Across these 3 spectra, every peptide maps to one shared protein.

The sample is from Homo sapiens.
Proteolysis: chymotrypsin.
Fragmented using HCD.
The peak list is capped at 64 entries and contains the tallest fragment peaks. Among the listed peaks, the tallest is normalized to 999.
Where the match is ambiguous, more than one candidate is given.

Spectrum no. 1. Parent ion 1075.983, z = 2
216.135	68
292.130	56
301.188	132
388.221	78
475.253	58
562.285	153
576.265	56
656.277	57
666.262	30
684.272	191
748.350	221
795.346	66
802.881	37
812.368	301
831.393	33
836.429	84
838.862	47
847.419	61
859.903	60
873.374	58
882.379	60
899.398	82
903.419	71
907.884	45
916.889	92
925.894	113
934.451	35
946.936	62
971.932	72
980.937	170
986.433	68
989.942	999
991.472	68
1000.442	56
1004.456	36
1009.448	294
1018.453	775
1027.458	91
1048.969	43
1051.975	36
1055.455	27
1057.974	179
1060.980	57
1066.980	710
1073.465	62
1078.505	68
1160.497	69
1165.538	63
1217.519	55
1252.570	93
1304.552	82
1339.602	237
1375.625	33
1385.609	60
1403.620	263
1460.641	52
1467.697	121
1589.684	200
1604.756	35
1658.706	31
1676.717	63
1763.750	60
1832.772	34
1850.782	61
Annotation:
- y3, 301.188
- y4, 388.221
- y5, 475.253
- y6, 562.285
- y8, 748.350
- y9, 847.419
- y10, 934.451
- y11, 991.472
- y12, 1078.505
- y13, 1165.538
- y14, 1252.570
- y15, 1339.602
- y16, 1467.697
- y17, 1604.756
- y17++, 802.881
- y18++, 831.393
- y19++, 859.903
- y20++, 903.419
- y21++, 946.936
- b9, 684.272
- b10, 812.368
- b11, 899.398
- b12, 986.433
- b13, 1073.465
- b14, 1160.497
- b15, 1217.519
- b16, 1304.552
- b17, 1403.620
- b18, 1460.641
- b19, 1589.684
- b19++, 795.346
- b20, 1676.717
- b20++, 838.862
- b21, 1763.750
- b21++, 882.379
- b22, 1850.782
- b22++, 925.894
- b23++, 989.942
- b24++, 1018.453
- b9-H2O, 666.262
- b13-H2O, 1055.455
- b17-H2O, 1385.609
- b20-H2O, 1658.706
- b21-H2O++, 873.374
- b22-H2O, 1832.772
- b22-H2O++, 916.889
- b23-H2O++, 980.937
- b24-H2O++, 1009.448
- a9, 656.277
- a17, 1375.625
- p-H2O++, 1066.980
- internal KS, 216.135
First choice: GGGSSSGGHKSSSSGSVGESSSKGP
Confidence in the match: firm
Next best: none found

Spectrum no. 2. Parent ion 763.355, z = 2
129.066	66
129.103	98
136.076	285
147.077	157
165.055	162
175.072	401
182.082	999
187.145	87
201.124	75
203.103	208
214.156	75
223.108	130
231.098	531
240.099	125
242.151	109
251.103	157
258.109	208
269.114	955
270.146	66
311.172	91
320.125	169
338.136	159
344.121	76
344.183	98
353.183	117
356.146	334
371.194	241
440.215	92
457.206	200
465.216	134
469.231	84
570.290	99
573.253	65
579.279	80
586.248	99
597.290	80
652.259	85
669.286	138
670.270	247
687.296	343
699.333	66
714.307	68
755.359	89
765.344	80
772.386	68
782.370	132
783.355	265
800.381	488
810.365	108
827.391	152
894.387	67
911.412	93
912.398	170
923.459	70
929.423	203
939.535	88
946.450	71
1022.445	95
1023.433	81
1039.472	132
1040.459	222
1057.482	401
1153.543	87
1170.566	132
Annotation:
- y1, 182.082
- y2, 269.114
- y3, 356.146
- y4, 469.231
- y5, 597.290
- b2, 231.098
- b3, 344.183
- b5, 573.253
- b6, 687.296
- b7, 800.381
- b8, 929.423
- b9, 1057.482
- b10, 1170.566
- y2-H2O, 251.103
- y3-H2O, 338.136
- y5-H2O, 579.279
- b6-H2O, 669.286
- b6-NH3, 670.270
- b7-H2O, 782.370
- b7-NH3, 783.355
- b8-H2O, 911.412
- b8-NH3, 912.398
- b9-H2O, 1039.472
- b9-NH3, 1040.459
- b10-NH3, 1153.543
- a2, 203.103
- a7, 772.386
- internal SS-CO, 147.077
- internal SS, 175.072
- internal IS, 201.124
- internal QI-CO, 214.156
- internal EQ-H2O, 240.099
- internal QI, 242.151
- internal EQ, 258.109
- internal DNN, 344.121
- internal IEQ-H2O, 353.183
- internal IEQ, 371.194
- internal IDNN, 457.206
- immonium Y, 136.076
First choice: TEIDNNIEQISSY
Confidence in the match: firm
Next best: none found

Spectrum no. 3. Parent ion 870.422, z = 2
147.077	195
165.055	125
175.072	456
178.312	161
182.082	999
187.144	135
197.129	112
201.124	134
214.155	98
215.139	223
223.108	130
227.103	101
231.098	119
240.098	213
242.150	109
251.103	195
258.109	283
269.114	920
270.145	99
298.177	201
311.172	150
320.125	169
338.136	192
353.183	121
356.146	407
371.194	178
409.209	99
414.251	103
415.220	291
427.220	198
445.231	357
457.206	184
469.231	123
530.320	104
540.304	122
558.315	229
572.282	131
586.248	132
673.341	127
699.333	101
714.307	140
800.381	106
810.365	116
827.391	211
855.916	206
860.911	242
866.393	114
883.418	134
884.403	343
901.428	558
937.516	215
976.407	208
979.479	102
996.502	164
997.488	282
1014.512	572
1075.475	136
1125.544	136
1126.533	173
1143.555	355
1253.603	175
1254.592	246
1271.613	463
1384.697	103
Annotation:
- y1, 182.082
- y2, 269.114
- y3, 356.146
- y4, 469.231
- b2, 215.139
- b4, 445.231
- b5, 558.315
- b6, 673.341
- b8, 901.428
- b9, 1014.512
- b10, 1143.555
- b11, 1271.613
- b12, 1384.697
- y2-H2O, 251.103
- y3-H2O, 338.136
- b2-H2O, 197.129
- b3-H2O, 298.177
- b4-H2O, 427.220
- b5-H2O, 540.304
- b8-H2O, 883.418
- b8-NH3, 884.403
- b9-H2O, 996.502
- b9-NH3, 997.488
- b10-H2O, 1125.544
- b10-NH3, 1126.533
- b11-H2O, 1253.603
- b11-NH3, 1254.592
- a2, 187.144
- a5, 530.320
- internal SS-CO, 147.077
- internal SS, 175.072
- internal IS, 201.124
- internal QI-CO, 214.155
- internal TE, 231.098
- internal EQ-H2O, 240.098
- internal QI, 242.150
- internal EQ, 258.109
- internal IEQ-H2O, 353.183
- internal IEQ, 371.194
- internal IDNN, 457.206
First choice: LTTEIDNNIEQISSY
Confidence in the match: firm
Next best: none found

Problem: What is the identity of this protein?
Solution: Keratin, type I cytoskeletal 10 (KRT10, P13645).

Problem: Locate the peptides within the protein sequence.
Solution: LTTEIDNNIEQISSY (347-361), TEIDNNIEQISSY (349-361), GGGSSSGGHKSSSSGSVGESSSKGP (558-582).

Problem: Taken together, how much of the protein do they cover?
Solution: Coverage: 40 of 584 residues, 7%.